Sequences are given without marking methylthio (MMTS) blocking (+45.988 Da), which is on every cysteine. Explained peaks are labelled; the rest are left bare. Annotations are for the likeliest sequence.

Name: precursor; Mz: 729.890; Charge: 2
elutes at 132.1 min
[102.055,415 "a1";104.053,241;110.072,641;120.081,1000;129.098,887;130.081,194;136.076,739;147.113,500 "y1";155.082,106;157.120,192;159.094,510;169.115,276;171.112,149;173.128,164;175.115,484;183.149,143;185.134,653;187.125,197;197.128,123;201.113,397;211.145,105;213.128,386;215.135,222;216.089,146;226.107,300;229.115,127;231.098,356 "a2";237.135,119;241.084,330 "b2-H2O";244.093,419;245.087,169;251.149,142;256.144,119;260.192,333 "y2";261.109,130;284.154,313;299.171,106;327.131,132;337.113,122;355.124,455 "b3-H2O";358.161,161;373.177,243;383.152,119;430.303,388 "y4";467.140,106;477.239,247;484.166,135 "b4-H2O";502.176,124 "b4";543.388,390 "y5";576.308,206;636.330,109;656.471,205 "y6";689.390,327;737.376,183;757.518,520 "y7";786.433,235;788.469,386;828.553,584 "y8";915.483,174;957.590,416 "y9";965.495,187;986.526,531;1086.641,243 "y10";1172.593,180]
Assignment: EENEEATILGILK (prob. 99%)
Mods: none | Molecular formula: C63H107N15O24 | Calculated mass: 1457.7613 Da | Explained intensity: 28% | Bond coverage: 9 of 12 | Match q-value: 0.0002 | Measured neutral mass: 1457.765 Da | Residues the ladder does not order: E1-N3, G10-I11

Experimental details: Sampled organism(s): Gallus gallus. Conditions of this sample: strain: specific-pathogen-free White Leghorn; material: spleen; time: 4 days post-infection. Proteolysis was carried out with trypsin. Source instrument: Q Exactive.